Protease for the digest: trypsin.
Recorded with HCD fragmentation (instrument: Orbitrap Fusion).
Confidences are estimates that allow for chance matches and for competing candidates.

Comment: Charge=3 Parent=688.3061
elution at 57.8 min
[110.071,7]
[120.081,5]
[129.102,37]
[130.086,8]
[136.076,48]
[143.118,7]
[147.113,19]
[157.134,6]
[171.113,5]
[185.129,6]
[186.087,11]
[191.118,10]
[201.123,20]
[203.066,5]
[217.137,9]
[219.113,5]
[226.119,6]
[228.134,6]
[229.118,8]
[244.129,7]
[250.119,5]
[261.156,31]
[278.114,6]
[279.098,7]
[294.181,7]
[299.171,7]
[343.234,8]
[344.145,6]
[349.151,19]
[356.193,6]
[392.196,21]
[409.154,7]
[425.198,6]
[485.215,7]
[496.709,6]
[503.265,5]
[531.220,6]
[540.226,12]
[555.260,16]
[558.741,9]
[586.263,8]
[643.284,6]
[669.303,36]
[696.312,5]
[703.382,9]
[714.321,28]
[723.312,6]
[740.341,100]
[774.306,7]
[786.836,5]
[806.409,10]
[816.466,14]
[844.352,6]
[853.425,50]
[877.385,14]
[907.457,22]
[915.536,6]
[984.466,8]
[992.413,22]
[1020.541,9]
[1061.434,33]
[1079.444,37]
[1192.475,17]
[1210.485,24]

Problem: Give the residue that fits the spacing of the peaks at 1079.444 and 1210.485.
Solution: The peaks are 131.041 apart, matching methionine (M) with residue mass 131.040.

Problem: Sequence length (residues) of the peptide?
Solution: 18 amino acid residues.

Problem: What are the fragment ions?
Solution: 147.11 is y_1 +K, 261.16 is y_2 +N, 392.20 is y_3 +M, 555.26 is y_4 +Y, 669.30 is y_5 +N, 740.34 is y_6 +A, 853.43 is y_7 +I, 984.47 is y_8 +M, 219.11 is b_2 +AF, 485.22 is b_4 +EH, 586.26 is b_5 +T, 643.28 is b_6 +G, 714.32 is b_7 +A, 877.39 is b_8 +Y, 992.41 is b_9 +D, 496.71 is b_9 2+, 1079.44 is b_10 +S, 540.23 is b_10 2+, 1210.49 is b_11 +M, 129.10 is y_1-H2O, 130.09 is y_1-NH3, 244.13 is y_2-NH3, 723.31 is y_6-NH3, 696.31 is b_7-H2O, 1061.43 is b_10-H2O, 531.22 is b_10-H2O 2+, 1192.48 is b_11-H2O, 191.12 is a_2, 157.13 is internal IA-CO, 185.13 is internal IA, 186.09 is internal AN, 203.07 is internal DS, 250.12 is internal NY-CO, 278.11 is internal NY, 279.10 is internal YD, 299.17 is internal IAN, 349.15 is internal ANY, 409.15 is internal NYM, 110.07 is immonium H, 120.08 is immonium F, 136.08 is immonium Y

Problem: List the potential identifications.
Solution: {"AFEHTGAYDSMIANYMNK": 0.99}
Probably co-isolated: GGIQITGSLGDVMK (2+), giving 228.13 is b_3, 356.19 is b_4, 806.41 is y_8, 907.46 is y_9, 1020.54 is y_10